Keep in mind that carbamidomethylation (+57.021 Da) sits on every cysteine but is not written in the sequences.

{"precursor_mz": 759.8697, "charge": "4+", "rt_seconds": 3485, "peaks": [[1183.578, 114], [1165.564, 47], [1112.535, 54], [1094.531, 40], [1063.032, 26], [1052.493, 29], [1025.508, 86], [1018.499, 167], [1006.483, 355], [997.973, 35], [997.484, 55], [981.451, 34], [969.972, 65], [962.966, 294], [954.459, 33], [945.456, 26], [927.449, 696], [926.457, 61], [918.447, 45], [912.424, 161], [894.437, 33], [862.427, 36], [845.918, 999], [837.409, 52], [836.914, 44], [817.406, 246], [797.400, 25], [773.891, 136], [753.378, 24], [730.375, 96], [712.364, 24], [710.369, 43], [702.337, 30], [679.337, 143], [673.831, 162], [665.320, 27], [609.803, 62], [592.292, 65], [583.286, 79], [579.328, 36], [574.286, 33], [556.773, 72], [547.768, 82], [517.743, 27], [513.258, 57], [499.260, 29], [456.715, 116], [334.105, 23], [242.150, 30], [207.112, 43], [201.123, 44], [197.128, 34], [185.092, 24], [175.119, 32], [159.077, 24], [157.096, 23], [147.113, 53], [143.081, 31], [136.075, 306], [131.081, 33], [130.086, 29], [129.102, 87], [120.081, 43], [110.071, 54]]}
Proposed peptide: KHEALMSDLSAYGSSIQALREQAQSCR
Confidence: 0.99
Molecular formula: C125H206N40O44S2; Mass error: -1.8 ppm; Intensity explained: 62%; Stretches of unproven order: K1-L5, Y12-G13, I16-Q17, R20-C26
What each peak is: 110.071 is imm(H), 131.081 is int. SA-CO, 136.075 is imm(Y), 159.077 is int. SA, 175.119 is y1, 201.123 is int. LS, 242.150 is int. IQ, 334.105 is int. MSD, 456.715 is b8^2, 513.258 is b9^2, 517.743 is y8^2, 547.768 is b10-H2O^2, 556.773 is b10^2, 574.286 is y9^2, 579.328 is b5, 583.286 is b11-H2O^2, 592.292 is b11^2, 609.803 is y10^2, 702.337 is b13^2, 710.369 is b6, 730.375 is y12^2, 773.891 is y13^2, 797.400 is b7, 817.406 is y14^2, 912.424 is b8, 918.447 is y16-H2O^2, 927.449 is y16^2, 945.456 is b18^2, 954.459 is y17-NH3^2, 962.966 is y17^2, 997.484 is y18-H2O^2, 997.973 is y18-NH3^2, 1006.483 is y18^2, 1025.508 is b9, 1063.032 is y19^2, 1094.531 is b10-H2O, 1112.535 is b10, 1165.564 is b11-H2O, 1183.578 is b11

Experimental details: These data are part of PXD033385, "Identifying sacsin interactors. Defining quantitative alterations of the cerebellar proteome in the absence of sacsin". Species listed for the study: Homo sapiens and Mus musculus. Sample conditions: strain: C57BL/6; material: cerebellum; genotype: wild type; extract: whole tissue lysate (8 M urea); method: Orbitrap Exploris 480. Peptides were produced with trypsin as the protease. The spectra were recorded with HCD fragmentation.